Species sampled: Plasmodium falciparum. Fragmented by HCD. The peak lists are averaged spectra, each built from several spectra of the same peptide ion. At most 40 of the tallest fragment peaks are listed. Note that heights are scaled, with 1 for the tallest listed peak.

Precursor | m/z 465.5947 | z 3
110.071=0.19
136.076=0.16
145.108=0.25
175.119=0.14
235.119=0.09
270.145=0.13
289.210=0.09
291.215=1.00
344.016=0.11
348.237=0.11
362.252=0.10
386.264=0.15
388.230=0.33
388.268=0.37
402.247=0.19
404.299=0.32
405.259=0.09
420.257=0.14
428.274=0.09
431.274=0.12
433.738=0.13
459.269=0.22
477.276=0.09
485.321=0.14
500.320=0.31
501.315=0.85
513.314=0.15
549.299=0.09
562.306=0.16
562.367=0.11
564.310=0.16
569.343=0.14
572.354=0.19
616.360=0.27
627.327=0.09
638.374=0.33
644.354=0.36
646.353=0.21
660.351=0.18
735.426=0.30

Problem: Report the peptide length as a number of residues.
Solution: It has 10 residues.

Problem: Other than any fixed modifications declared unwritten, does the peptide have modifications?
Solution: Yes, as follows: an iTRAQ 4-plex tag on the N-terminus and carbamidomethylation on C4.

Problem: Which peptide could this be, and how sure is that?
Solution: [iTRAQ4plex]-LLEC[Carbamidomethyl]PHLNVR (99%)

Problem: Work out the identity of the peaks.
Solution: 110.07 [imm H], 145.11 [intact tag], 175.12 [y1], 388.23 [y3], 500.32 [b3], 501.32 [y4], 638.37 [y5], 660.35 [b4], 735.43 [y6]

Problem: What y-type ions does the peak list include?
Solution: y1, y3, y4, y5 and y6.

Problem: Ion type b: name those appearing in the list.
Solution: b3 and b4.

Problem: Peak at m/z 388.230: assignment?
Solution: The peak at m/z 388.230 is the ion y3, which here means the last 3 residues (NVR), charge 1+.